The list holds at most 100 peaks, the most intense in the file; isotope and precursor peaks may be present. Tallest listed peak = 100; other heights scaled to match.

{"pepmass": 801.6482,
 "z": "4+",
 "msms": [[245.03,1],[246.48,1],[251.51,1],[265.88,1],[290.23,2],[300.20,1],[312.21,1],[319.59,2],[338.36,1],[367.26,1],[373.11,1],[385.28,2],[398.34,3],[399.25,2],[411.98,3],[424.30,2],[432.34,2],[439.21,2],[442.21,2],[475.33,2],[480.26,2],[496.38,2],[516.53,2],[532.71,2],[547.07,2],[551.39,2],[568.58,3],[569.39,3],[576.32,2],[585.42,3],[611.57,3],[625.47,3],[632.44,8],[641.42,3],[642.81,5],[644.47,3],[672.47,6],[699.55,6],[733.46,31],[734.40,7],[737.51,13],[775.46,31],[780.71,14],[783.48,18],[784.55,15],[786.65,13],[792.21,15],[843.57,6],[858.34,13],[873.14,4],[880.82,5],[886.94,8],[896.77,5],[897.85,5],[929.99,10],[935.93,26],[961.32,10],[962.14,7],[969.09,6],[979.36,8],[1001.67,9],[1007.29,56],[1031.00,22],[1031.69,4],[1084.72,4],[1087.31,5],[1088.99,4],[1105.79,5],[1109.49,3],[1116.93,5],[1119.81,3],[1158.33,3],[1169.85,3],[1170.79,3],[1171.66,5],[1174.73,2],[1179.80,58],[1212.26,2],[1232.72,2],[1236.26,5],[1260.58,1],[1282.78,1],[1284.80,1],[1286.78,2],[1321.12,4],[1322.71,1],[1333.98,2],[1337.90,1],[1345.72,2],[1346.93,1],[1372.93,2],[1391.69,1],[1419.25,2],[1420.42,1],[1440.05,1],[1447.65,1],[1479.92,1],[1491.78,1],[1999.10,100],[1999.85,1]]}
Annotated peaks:
y5: 632.44
y6 +T: 733.46
y14^3: 569.39
y23^3: 886.94
y24^3 +F: 935.93
y25^3 +V: 969.09
y27^3 +AD: 1031.00
b11: 1169.85
b11^2: 585.42
b13^2 +ID: 699.55
b21^2: 1179.80
b22^2 +I: 1236.26
b23^3 +T: 858.34
b26^3 +SIY: 979.36
y24-H2O^3: 929.99
b16-H2O^2: 873.14
b21-H2O^2: 1170.79
y20^3 or b15-NH3^2: 792.21
y8 or y16^2: 961.32
y26^3 or b18^2: 1007.29
y6 iso1: 734.40
Putative IDs:
#1 IADVFEVGK[+8.0142]SDIDTTYK[+8.0142]DDNDITSIYNK[+8.0142] [confident, 99%]
Mods: a heavy SILAC label on K9, a heavy SILAC label on K17 and a heavy SILAC label on K28; Chemical formula: C121[13C]18H215N27[15N]6O52; Calculated mass: 3202.5620 Da; Mass error: +0.5 ppm; Intensity explained: 44%; From protein: Phage cI-like repressor (NWMN_1921, A0A0H3KDZ7); Protein positions: 56-83; Protein's organism: Staphylococcus aureus; Measured neutral mass: 3202.564 Da

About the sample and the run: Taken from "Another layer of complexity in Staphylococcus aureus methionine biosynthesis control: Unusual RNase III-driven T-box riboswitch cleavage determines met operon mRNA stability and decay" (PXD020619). Sample source (organism): Staphylococcus aureus subsp. aureus str. Newman. Conditions of this sample: strain: Newman; material: cells; medium: chemically defined medium without methionine; treatment: methionine addition after methionine deprivation; dose: 10 mM methionine. Digestion of the proteins employed trypsin. The fragment scans are low resolution (about ±0.5 m/z).